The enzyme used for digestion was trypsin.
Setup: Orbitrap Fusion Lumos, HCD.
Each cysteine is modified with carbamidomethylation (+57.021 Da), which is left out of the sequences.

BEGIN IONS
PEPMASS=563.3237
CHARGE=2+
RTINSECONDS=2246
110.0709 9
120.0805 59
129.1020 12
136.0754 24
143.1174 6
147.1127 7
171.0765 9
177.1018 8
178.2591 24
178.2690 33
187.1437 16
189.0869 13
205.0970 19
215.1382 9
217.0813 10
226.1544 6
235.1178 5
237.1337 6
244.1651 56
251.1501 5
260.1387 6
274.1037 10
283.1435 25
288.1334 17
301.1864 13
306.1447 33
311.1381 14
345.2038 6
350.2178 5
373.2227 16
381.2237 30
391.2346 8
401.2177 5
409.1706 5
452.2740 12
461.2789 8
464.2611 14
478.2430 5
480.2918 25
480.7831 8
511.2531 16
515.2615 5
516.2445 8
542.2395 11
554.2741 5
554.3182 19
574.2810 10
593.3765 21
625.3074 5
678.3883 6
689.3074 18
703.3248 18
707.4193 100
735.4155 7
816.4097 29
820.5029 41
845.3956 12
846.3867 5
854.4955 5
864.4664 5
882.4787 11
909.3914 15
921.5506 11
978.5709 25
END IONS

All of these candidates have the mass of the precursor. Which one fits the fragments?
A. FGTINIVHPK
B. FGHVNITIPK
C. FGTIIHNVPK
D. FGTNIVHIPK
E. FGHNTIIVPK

It is A, FGTINIVHPK. Looking at matched b and y ions, we get 13 for A, 7 for B, 10 for C, 10 for D and 7 for E.

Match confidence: very strong, 99%
Explained peaks:
mz,ion
707.4193,y6
120.0805,immonium F
244.1651,y2
820.5029,y7
306.1447,b3
381.2237,y3
978.5709,y9
480.2918,y4
593.3765,y5
205.0970,b2
554.3182,precursor-H2O 2+
288.1334,b3-H2O
187.1437,int TI-CO
464.2611,int NIVH
129.1020,y1-H2O
452.2740,y8-H2O 2+
921.5506,y8
882.4787,b8
110.0709,immonium H
215.1382,int TI
516.2445,b5-NH3
480.7831,y9-H2O 2+
177.1018,a2
461.2789,y8 2+
147.1127,y1
226.1544,y2-H2O
237.1337,int VH
864.4664,b8-H2O
350.2178,int IVH
515.2615,b5-H2O
235.1178,int HP
401.2177,b4-H2O